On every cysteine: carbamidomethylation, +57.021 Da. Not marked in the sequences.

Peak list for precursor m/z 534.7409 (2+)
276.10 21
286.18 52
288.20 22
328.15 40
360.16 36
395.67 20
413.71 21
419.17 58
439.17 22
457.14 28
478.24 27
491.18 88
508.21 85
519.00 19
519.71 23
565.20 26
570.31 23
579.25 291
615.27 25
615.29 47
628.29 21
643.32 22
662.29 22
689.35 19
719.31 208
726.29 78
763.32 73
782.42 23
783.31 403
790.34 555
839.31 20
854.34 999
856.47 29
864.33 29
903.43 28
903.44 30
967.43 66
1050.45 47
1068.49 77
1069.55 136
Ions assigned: 508.21 = y3 +W[Dioxidation]DR; 579.25 = y4 +A; 726.29 = y5 +M[Oxidation]; 783.31 = y6 +G; 854.34 = y7 +A; 967.43 = y8 +I; 286.18 = b3 +TIA; 491.18 = y3-NH3; 662.29 = y5-CH4SO; 719.31 = y6-CH4SO; 790.34 = y7-CH4SO; 903.43 = y8-CH4SO
Top candidate: TIAGM[Oxidation]AW[Dioxidation]DR - 85%
Formula: C44H69N13O16S
Bonds covered: 6 of 8
Protein: TonB-dependent receptor (Amuc_1684, B2UM58)
Taxon: Akkermansia muciniphila
Observed mass: 1067.467 Da

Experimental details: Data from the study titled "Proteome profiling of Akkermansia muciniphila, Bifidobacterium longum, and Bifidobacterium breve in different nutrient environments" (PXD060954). Sample species: Akkermansia muciniphila ATCC BAA-835. The study asks how glycans shape growth and protein expression of Akkermansia muciniphila, Bifidobacterium breve and Bifidobacterium longum in monoculture and pairwise co-culture. Cultures were grown anaerobically for 24 h in BHI base medium alone or with glucose + N-acetylglucosamine, mucin or arabinoxylan, with three biological replicates each, and analysed by label-free proteomics. Recorded for this sample: strain: ATCC BAA-835; treatment: monoculture; medium: BHI base medium; material: cell pellet; time: 24 h. Digest: trypsin. The measurements were made on timsTOF Pro.